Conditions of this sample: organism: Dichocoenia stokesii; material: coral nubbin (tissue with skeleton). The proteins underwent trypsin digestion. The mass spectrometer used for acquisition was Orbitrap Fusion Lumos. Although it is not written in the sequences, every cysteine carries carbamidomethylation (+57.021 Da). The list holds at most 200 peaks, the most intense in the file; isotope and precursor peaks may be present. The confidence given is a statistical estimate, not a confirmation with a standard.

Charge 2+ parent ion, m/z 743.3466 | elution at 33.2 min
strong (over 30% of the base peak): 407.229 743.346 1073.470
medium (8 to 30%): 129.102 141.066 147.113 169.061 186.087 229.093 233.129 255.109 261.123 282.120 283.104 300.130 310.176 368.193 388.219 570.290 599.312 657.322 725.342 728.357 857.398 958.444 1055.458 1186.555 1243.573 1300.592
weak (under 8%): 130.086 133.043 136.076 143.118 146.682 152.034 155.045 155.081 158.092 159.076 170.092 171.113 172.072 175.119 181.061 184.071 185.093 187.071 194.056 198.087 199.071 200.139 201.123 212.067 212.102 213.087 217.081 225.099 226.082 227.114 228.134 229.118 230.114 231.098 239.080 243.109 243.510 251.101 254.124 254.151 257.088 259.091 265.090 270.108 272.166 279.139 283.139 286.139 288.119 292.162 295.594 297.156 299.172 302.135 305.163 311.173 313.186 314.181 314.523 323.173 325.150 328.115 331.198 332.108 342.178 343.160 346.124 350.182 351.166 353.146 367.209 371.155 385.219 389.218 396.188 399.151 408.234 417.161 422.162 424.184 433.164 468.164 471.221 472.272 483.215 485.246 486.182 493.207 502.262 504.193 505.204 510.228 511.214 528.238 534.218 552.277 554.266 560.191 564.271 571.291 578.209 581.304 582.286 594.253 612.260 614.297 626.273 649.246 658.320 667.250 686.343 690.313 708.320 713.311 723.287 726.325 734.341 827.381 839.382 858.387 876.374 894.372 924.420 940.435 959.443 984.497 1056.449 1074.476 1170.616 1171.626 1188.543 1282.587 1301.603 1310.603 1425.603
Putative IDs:
1. ANGGIDTEASYPYK, probability 0.98
Mods: none
Chemical formula: C65H96N16O24
Mass error: +0.2 ppm
Explained intensity: 73%
Bond coverage: 12 of 13
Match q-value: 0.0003
Marked peaks:
y1-H2O 129.102
y1-NH3 130.086
Imm-Y 136.076
internal AS-H2O 141.066
internal GI-CO 143.118
y1 147.113
a2 158.092
internal AS 159.076
b2-NH3 169.061
internal GI 171.113
internal NG 172.072
b2 186.087
internal DT-H2O 199.071
internal ID-CO 201.123
internal TE-H2O 213.087
internal DT 217.081
b3-H2O 225.099
b3-NH3 226.082
internal GGI 228.134
internal NGG 229.093
internal ID 229.118
internal TE 231.098
internal YP-CO 233.129
b3 243.109
internal SY 251.101
internal YP 261.123
internal EAS-H2O 270.108
b4-H2O 282.120
b4-NH3 283.104
internal GID 286.139
internal EAS 288.119
y2-H2O 292.162
b4 300.130
internal TEA 302.135
y2 310.176
internal NGGI 342.178
internal GGID 343.160
internal DTE 346.124
y3-H2O 389.218
b5-NH3 396.188
y3 407.229
y3 isotope 408.234
internal DTEA 417.161
internal YPY 424.184
y8-NH3^2+ 471.221
b6-H2O 510.228
b6-NH3 511.214
b6 528.238
y4-H2O 552.277
y4 570.290
y4 isotope 571.291
b7-NH3 612.260
y5 657.322
y5 isotope 658.320
y6 728.357
precursor-H2O^2+ 734.341
precursor^2+ 743.346
y7-H2O 839.382
y7 857.398
y8-H2O 940.435
y8 958.444
y8 isotope 959.443
y9-H2O 1055.458
y9 1073.470
y9 isotope 1074.476
y10 1186.555
y11 1243.573
y12-H2O 1282.587
y12 1300.592
y12 isotope 1301.603